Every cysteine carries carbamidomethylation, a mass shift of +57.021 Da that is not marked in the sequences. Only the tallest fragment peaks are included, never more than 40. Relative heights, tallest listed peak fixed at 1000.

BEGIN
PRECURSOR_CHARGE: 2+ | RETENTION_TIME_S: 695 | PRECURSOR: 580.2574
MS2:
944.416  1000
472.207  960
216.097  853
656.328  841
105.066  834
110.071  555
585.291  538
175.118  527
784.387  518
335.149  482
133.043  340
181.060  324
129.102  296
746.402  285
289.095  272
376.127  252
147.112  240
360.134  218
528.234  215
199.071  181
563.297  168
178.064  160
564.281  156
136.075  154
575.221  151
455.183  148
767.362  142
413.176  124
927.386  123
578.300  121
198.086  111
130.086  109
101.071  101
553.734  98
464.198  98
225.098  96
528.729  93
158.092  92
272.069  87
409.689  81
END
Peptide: SQCQAIHCR, 99%
Formula: C44H74N18O15S2; Calculated mass: 1158.5022 Da; Share of listed intensity explained: 70%; Protein match: Leukotriene A-4 hydrolase (LTA4H, P09960); Position in protein: 134-142; Residues whose order the peaks leave open: S1-Q2
What each peak is: {"101.071": "imm. Q", "110.071": "imm. H", "133.043": "imm. C(cam)", "158.092": "y1-NH3", "175.118": "y1", "198.086": "b2-H2O", "199.071": "b2-NH3", "216.097": "b2", "289.095": "QC internal", "335.149": "y2", "360.134": "CQA internal", "376.127": "b3", "455.183": "y3-NH3", "464.198": "y7-NH3++", "472.207": "y3", "575.221": "b5", "585.291": "y4", "656.328": "y5", "767.362": "y6-NH3", "784.387": "y6", "927.386": "y7-NH3", "944.416": "y7"}

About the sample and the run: The biological material was derived from Homo sapiens. Experimental condition: run type: fraction series; strain: MHCC97H; material: cells; health: hepatocellular carcinoma; method: Q Exactive, data-dependent LC-MS/MS. The spectra were recorded with HCD fragmentation.